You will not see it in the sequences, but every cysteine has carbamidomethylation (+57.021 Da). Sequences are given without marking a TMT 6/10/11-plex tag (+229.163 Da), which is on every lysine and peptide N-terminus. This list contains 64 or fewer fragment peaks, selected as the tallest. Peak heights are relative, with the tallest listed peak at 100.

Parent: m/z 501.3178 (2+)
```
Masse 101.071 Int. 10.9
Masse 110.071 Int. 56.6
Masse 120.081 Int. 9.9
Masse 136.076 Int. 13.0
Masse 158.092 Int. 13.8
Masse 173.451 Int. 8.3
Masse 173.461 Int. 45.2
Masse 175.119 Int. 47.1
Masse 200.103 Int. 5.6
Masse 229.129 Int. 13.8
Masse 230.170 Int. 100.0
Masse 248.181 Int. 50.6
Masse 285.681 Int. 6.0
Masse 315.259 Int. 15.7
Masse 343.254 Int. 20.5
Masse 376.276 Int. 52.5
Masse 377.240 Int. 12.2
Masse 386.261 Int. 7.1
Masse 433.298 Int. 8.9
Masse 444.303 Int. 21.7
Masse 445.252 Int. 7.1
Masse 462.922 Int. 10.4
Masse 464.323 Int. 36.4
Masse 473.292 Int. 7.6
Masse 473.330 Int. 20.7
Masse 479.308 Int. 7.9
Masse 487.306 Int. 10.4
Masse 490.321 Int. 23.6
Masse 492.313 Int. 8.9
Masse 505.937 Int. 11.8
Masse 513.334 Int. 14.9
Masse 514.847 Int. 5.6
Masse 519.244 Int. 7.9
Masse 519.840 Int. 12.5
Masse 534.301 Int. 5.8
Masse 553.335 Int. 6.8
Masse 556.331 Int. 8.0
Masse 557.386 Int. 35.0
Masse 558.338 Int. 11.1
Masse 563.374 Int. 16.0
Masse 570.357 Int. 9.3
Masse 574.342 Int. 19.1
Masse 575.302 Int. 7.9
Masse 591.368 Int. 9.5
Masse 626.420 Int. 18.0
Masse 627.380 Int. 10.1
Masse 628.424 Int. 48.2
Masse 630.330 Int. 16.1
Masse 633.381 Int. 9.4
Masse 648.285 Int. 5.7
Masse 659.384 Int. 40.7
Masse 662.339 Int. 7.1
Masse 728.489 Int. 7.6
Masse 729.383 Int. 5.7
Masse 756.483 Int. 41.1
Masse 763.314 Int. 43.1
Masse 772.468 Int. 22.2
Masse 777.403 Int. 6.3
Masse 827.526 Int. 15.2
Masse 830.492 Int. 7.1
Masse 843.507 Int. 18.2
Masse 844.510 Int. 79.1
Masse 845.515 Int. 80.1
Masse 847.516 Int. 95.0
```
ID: LTIAQAR (confidence 99%)
Elemental formula: C41[13C]4H81N12[15N]O12
Precursor mass error: -2.2 ppm
Bond coverage: 6 of 6
Taxon: Homo sapiens
Neutral mass: 1000.621 Da
Residues whose order the peaks leave open: none
Assigned peaks:
  230.170 whole tag
  628.424 b4
  175.119 y1
  756.483 b5
  659.384 y6
  557.386 b3
  444.303 b2
  343.254 b1
  315.259 a1
  827.526 b6
  158.092 y1-NH3
  229.129 y2-NH3
  558.338 y5
  101.071 imm(Q)
  492.313 parent-H2O 2+
  728.489 a5
  445.252 y4

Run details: Sample origin: Homo sapiens. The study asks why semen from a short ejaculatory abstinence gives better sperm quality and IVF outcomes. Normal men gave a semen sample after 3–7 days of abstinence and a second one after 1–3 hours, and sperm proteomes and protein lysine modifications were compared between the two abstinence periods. Conditions of this sample: material: sperm from semen; clinical group: normal. Cleavage enzyme: trypsin. Instrument: Orbitrap Fusion; fragmentation: HCD.